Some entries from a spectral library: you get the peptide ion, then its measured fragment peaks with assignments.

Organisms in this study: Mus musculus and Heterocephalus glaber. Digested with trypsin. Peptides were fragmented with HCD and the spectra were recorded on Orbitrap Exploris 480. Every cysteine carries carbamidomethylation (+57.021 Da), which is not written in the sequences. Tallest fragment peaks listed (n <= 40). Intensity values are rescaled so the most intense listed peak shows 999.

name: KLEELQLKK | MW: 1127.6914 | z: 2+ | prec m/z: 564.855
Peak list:
> 129.102 (999) (y1-H2O)
> 130.086 (135) (y1-NH3)
> 131.497 (83)
> 136.076 (107)
> 147.114 (195) (y1)
> 197.164 (93)
> 227.929 (372)
> 227.960 (342)
> 242.186 (121) (b2)
> 275.210 (161) (y2)
> 500.807 (98) (y8++)
> 505.397 (99)
> 556.345 (182) (parent-NH3++)
> 597.346 (137)
> 613.348 (102) (b5)
> 629.431 (110) (y5)
> 726.403 (117)
> 741.415 (127) (b6)
> 758.475 (111) (y6)
> 854.500 (103) (b7)
> 887.520 (491) (y7)
> 1000.615 (453) (y8)
Confidence: confident

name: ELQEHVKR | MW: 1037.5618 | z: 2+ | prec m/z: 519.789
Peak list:
> 112.086 (41) (imm. R-NH3)
> 120.795 (36)
> 127.206 (35)
> 129.102 (112)
> 145.346 (36)
> 158.092 (65) (y1-NH3)
> 175.119 (504) (y1)
> 197.128 (59)
> 215.139 (246) (a2)
> 225.121 (50) (b2-H2O)
> 227.944 (412)
> 273.119 (60)
> 274.550 (42)
> 290.146 (999)
> 303.213 (140) (y2)
> 317.868 (43)
> 345.100 (59)
> 353.181 (45) (b3-H2O)
> 389.721 (67) (y6-H2O++)
> 390.213 (127) (y6-NH3++)
> 398.722 (75) (y6++)
> 402.280 (124) (y3)
> 438.247 (41)
> 455.262 (88) (y7++)
> 458.706 (39)
> 487.269 (72)
> 502.191 (176)
> 510.781 (373) (parent-H2O++)
> 539.345 (258) (y4)
> 619.284 (57) (b5-H2O)
> 668.385 (305) (y5)
> 730.344 (68)
> 732.353 (48)
> 779.424 (70) (y6-NH3)
> 796.457 (286) (y6)
> 845.428 (68)
Confidence: confident

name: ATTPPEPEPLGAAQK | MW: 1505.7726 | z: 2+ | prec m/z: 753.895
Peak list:
> 129.103 (38) (y1-H2O)
> 130.086 (22) (y1-NH3)
> 147.113 (34) (y1)
> 155.081 (21) (b2-H2O)
> 171.113 (38) (int. LG)
> 181.096 (18) (int. TP-H2O)
> 195.114 (25) (int. PP)
> 199.108 (52) (int. TP)
> 227.103 (66) (int. PE)
> 227.952 (93)
> 238.119 (31)
> 256.130 (54) (b3-H2O)
> 258.145 (33) (y2-NH3)
> 275.172 (24) (y2)
> 278.151 (27)
> 324.156 (105) (int. PPE)
> 327.165 (23)
> 346.208 (44) (y3)
> 425.203 (22) (int. TPPE)
> 455.757 (60) (y9++)
> 474.268 (57) (y5)
> 538.304 (16) (int. PLGAAQ)
> 550.251 (52) (int. PPEPE)
> 568.803 (96) (y11++)
> 608.322 (19) (y12-H2O++)
> 617.328 (999) (y12++)
> 636.338 (25)
> 658.839 (28)
> 667.847 (19) (y13++)
> 684.404 (188) (y7)
> 760.384 (30)
> 817.403 (18)
> 888.441 (59)
> 910.502 (324) (y9)
> 959.481 (74)
> 1021.533 (26) (y10-H2O)
> 1039.543 (42) (y10)
> 1087.547 (42)
> 1136.596 (243) (y11)
> 1233.650 (121) (y12)
Confidence: confident